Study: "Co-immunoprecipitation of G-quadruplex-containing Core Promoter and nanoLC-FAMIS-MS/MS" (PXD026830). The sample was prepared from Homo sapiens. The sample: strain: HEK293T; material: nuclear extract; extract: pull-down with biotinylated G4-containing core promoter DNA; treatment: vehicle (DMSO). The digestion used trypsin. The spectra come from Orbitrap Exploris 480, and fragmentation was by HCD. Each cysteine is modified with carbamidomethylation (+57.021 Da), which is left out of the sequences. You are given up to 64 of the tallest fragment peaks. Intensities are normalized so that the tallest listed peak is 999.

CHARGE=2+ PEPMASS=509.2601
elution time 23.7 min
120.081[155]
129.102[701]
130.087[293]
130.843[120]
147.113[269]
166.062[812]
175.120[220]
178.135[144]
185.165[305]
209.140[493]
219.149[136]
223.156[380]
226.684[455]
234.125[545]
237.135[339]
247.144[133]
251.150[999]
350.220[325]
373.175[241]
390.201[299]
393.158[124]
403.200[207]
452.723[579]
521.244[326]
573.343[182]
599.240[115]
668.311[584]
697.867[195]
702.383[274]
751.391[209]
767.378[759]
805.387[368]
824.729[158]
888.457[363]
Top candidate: IHVFMNEK [0.90]
Modified residues: none; Calculated mass: 1016.5113 Da; Protein match: WD repeat-containing protein 76 (WDR76, Q9H967); Organism: Homo sapiens; Order not shown by the fragments: N6-E7
Assignments:
120.081 Imm-F
129.102 y1-H2O+
130.087 y1-NH3+
147.113 y1+
209.140 internal-HV-CO
219.149 internal-VF-CO
223.156 a2+
237.135 internal-HV
247.144 internal-VF
251.150 b2+
350.220 b3+
373.175 y3-NH3+
390.201 y3+
393.158 internal-FMN
452.723 y7++
521.244 y4+
668.311 y5+
767.378 y6+